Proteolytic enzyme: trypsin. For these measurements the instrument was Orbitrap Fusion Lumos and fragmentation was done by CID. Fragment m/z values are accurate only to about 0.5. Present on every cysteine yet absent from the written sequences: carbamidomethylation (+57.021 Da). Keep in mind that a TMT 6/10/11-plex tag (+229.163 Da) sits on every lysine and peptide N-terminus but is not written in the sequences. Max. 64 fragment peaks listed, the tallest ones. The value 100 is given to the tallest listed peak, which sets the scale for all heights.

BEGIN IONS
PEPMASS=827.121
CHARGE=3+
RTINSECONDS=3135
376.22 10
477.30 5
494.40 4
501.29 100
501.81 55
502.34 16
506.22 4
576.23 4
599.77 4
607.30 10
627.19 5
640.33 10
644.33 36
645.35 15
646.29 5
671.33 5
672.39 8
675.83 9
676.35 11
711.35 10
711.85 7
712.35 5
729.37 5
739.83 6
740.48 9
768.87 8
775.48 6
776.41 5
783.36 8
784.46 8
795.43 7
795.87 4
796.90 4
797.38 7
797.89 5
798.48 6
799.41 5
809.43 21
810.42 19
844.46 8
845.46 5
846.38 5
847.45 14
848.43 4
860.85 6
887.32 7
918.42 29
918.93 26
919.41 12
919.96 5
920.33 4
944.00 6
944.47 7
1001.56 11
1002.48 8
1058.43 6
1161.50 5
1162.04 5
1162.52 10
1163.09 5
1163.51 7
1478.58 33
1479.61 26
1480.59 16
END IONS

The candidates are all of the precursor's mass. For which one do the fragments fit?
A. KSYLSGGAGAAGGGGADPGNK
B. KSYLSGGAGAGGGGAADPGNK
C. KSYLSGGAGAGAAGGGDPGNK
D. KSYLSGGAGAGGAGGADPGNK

KSYLSGGAGAAGGGGADPGNK (A). Match counts for b and y ions: 17 for A, 7 for B, 12 for C and 11 for D.

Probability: 99%
Identified fragments:
y9^2	501.29
y4	644.33
b12	1478.58
b17^2	918.42
b12+i	1479.61
a3	809.43
y4+i	645.35
b10^2	676.35
y9	1001.56
y1	376.22
b9^2	640.33
b11^2	711.35
b13^2	768.87
y9+i	1002.48
y7	887.32
y8	944.47
b12^2	739.83
y10	1058.43
b16^2	860.85